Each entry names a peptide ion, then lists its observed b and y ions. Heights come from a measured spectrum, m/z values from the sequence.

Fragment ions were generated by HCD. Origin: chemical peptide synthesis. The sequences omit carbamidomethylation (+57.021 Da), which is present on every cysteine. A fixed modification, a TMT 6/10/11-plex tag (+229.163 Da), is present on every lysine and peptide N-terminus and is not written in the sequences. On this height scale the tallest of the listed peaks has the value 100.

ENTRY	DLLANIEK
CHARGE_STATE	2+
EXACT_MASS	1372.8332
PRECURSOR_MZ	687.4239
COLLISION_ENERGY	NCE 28
mass/charge | Intensity | ion
--- | --- | ---
345.197 | 97 | b1
376.276 | 93 | y1
458.281 | 79 | b2
505.318 | 59 | y2
571.365 | 100 | b3
618.402 | 31 | y3
642.402 | 58 | b4
732.445 | 61 | y4
756.445 | 40 | b5
803.482 | 82 | y5
869.529 | 25 | b6
916.567 | 38 | y6
998.572 | 26 | b7
1029.651 | 24 | y7
END

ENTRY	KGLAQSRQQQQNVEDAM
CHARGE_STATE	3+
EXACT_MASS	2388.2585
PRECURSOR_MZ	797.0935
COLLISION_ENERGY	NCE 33
mass/charge | Intensity | ion
--- | --- | ---
150.058 | 62 | y1
221.095 | 36 | y2
294.218 | 5 | b1++
322.728 | 3 | b2++
336.122 | 5 | y3
379.270 | 13 | b3++
414.789 | 10 | b4++
465.165 | 5 | y4
478.818 | 13 | b5++
522.334 | 5 | b6++
587.428 | 8 | b1
664.414 | 10 | b8++
728.443 | 28 | b9++
792.473 | 36 | b10++
856.502 | 36 | b11++
913.523 | 100 | b12++
963.058 | 28 | b13++
1027.579 | 31 | b14++
1085.092 | 49 | b15++
1120.611 | 10 | b16++
END

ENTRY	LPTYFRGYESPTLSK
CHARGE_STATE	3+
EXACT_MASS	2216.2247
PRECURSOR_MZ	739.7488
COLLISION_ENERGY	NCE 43
mass/charge | Intensity | ion
--- | --- | ---
343.254 | 100 | b1
376.276 | 44 | y1
387.750 | 2 | y5++
440.307 | 3 | b2
463.308 | 52 | y2
504.297 | 5 | b6++
532.808 | 1 | b7++
541.355 | 15 | b3
576.392 | 20 | y3
677.440 | 14 | y4
678.861 | 4 | b9++
704.418 | 16 | b4
774.492 | 24 | y5
821.427 | 2 | b12++
838.946 | 1 | y12++
851.486 | 6 | b5
861.524 | 11 | y6
889.470 | 1 | y13++
937.996 | 13 | y14++
990.567 | 7 | y7
1153.630 | 1 | y8
1210.652 | 6 | y9
END